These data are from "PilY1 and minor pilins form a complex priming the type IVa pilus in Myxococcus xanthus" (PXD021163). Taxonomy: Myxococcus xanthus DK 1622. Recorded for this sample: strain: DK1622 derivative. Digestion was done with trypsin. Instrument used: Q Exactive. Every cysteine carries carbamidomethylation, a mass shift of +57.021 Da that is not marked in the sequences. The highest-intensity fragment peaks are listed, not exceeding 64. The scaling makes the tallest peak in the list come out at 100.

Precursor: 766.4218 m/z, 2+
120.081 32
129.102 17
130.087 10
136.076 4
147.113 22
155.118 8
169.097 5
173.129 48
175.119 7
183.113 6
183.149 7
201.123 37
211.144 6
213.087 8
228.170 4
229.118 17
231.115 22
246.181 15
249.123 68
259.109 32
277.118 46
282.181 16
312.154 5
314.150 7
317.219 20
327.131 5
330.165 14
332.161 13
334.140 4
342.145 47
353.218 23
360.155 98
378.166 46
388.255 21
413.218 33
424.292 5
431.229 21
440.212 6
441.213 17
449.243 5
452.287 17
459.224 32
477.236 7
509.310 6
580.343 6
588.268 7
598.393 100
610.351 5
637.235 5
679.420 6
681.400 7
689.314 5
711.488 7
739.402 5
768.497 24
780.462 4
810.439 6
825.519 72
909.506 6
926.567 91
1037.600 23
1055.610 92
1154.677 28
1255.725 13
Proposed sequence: EFTVETGGLPLAAVK, 0.99
Modifications: none
Calculated mass: 1530.8294 Da
Mass error: -0.2 ppm
Share of listed intensity explained: 80%
Backbone bonds with an ion: 11 of 14
Precursor neutral mass: 1530.829 Da
Interpreted peaks:
* 147.113 = y1
* 246.181 = y2
* 317.219 = y3
* 388.255 = y4
* 598.393 = y6
* 768.497 = y8
* 825.519 = y9
* 926.567 = y10
* 1055.610 = y11
* 1154.677 = y12
* 1255.725 = y13
* 277.118 = b2
* 378.166 = b3
* 477.236 = b4
* 129.102 = y1-H2O
* 130.087 = y1-NH3
* 228.170 = y2-H2O
* 1037.600 = y11-H2O
* 259.109 = b2-H2O
* 360.155 = b3-H2O
* 459.224 = b4-H2O
* 588.268 = b5-H2O
* 689.314 = b6-H2O
* 249.123 = a2
* 449.243 = a4
* 173.129 = int TV-CO
* 183.113 = int TV-H2O
* 183.149 = int LP-CO
* 201.123 = int TV
* 211.144 = int LP
* 229.118 = int VE
* 282.181 = int PLA
* 312.154 = int TVE-H2O
* 330.165 = int TVE
* 353.218 = int PLAA
* 452.287 = int PLAAV
* 120.081 = Imm-F